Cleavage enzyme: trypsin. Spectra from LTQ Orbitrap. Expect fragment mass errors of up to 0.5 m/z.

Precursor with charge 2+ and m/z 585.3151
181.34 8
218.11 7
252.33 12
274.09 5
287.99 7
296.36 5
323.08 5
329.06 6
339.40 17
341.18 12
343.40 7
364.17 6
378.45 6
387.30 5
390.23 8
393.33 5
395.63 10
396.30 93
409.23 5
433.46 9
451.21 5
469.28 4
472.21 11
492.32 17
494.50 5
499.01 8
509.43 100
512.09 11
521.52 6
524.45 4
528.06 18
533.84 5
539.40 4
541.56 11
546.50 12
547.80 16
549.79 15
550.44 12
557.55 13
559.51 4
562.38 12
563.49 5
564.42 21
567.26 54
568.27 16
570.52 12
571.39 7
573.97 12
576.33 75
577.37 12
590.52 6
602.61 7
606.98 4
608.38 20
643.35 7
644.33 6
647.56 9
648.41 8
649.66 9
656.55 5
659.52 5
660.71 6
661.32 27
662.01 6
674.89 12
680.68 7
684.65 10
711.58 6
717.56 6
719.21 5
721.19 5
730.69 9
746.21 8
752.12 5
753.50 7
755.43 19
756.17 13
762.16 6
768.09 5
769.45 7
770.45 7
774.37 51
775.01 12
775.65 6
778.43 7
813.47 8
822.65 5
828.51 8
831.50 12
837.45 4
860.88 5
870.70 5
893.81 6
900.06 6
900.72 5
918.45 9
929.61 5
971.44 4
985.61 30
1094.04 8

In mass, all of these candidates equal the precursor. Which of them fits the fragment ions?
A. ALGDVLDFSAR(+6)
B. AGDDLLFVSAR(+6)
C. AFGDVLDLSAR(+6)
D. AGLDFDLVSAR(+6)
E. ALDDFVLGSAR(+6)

Candidate E, ALDDFVLGSAR(+6). b and y ion matches: 9 for A, 8 for B, 10 for C, 8 for D and 16 for E.

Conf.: 99%
Peaks accounted for: {"y1": 181.34, "y2": 252.33, "y3": 339.40, "y4": 396.30, "y5": 509.43, "y6": 608.38, "y7": 755.43, "y8": 870.70, "y9": 985.61, "y10(2+)": 549.79, "b5": 562.38, "b6": 661.32, "b7": 774.37, "b8": 831.50, "b9": 918.45, "y5-NH3": 492.32, "y6-H2O": 590.52, "b6-H2O": 643.35, "b8-H2O": 813.47, "a4": 387.30, "p-H2O(2+)": 576.33, "b5 M+1": 563.49}